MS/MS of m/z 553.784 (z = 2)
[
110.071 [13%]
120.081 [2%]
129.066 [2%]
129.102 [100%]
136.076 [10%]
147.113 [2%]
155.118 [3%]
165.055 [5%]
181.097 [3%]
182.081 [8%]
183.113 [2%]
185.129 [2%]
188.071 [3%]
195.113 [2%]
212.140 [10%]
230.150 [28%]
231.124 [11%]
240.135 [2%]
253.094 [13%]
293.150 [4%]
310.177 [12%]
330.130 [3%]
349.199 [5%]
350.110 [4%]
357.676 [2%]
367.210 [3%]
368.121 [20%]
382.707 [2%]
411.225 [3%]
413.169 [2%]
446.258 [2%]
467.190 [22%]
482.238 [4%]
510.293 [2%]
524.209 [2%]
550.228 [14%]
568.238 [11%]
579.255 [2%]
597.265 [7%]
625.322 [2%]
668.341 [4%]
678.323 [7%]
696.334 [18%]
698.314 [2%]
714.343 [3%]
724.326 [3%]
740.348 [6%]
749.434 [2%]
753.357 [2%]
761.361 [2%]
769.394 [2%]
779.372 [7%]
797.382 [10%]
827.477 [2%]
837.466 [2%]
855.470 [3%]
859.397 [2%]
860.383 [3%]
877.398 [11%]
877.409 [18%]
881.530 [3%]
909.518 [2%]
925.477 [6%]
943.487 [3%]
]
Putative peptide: TKHDDVTKY
Match probability: 90%
Modified residues: none | Monoisotopic mass: 1105.5404 Da | Explained intensity: 53% | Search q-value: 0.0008 | From protein: Small ribosomal subunit protein eS6 (rps-6, Q9NEN6) | Neutral mass: 1105.553 Da | Order not shown by the fragments: T1-K2
Assigned peaks: 110.071 immonium H, 136.076 immonium Y, 182.081 y1+, 212.140 b2-H2O+, 230.150 b2+, 253.094 int HD, 293.150 y2-NH3+, 310.177 y2+, 330.130 int DDV, 349.199 b3-H2O+, 367.210 b3+, 368.121 int HDD, 411.225 y3+, 467.190 int HDDV, 482.238 b4+, 510.293 y4+, 579.255 b5-H2O+, 597.265 b5+, 625.322 y5+, 668.341 a6+, 678.323 b6-H2O+, 696.334 b6+, 740.348 y6+, 779.372 b7-H2O+, 797.382 b7+, 859.397 y7-H2O+, 860.383 y7-NH3+, 877.409 y7+, 925.477 b8+

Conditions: This sample is of Caenorhabditis elegans origin. Recorded for this sample: strain: syp-4::ha(ie29); gfp::cosa-1(meIs8); genotype: HA-tagged SYP-4, GFP-tagged COSA-1; material: meiotic nuclei from germline; time: young adult (48 hours after L1); medium: peptone-enriched nematode growth medium with E. coli OP50; treatment: bait: anti-HA antibody (SYP-4::HA); extract: anti-HA immunoprecipitation, in-gel digestion. The proteins were cleaved with chymotrypsin.